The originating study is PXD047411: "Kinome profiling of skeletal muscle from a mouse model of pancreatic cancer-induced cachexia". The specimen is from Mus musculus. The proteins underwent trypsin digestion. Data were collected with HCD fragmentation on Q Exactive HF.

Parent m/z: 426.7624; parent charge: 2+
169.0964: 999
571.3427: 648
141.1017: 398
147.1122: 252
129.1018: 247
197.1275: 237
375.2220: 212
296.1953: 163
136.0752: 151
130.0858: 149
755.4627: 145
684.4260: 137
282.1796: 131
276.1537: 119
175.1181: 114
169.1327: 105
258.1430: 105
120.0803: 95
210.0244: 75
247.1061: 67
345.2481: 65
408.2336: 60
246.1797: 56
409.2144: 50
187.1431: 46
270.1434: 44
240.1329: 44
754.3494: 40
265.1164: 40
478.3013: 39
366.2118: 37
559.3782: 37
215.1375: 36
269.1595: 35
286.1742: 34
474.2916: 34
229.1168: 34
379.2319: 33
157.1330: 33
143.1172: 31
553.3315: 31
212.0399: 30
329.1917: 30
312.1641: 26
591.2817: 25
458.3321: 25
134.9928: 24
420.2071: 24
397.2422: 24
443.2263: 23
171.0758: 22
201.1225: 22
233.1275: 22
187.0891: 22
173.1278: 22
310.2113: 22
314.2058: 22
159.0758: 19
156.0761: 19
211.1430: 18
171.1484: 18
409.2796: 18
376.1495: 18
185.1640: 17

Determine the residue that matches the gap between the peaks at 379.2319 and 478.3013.
The residue mass of valine (V) is 99.0684, which matches the gap of 99.0694.

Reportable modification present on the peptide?
Nope.

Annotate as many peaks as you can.
147.1122 y1, 276.1537 y2, 375.2220 y3, 474.2916 y4, 571.3427 y5, 286.1742 y5²⁺, 684.4260 y6, 755.4627 y7, 169.0964 b2, 282.1796 b3, 379.2319 b4, 478.3013 b5, 129.1018 y1-H2O, 130.0858 y1-NH3, 258.1430 y2-H2O, 553.3315 y5-H2O, 141.1017 a2, 169.1327 internal PV-CO, 197.1275 internal PV, 201.1225 internal VE-CO, 211.1430 internal IP, 229.1168 internal VE, 296.1953 internal PVV, 310.2113 internal IPV, 409.2796 internal IPVV

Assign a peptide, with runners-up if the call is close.
1. PAIPVVEK - 0.99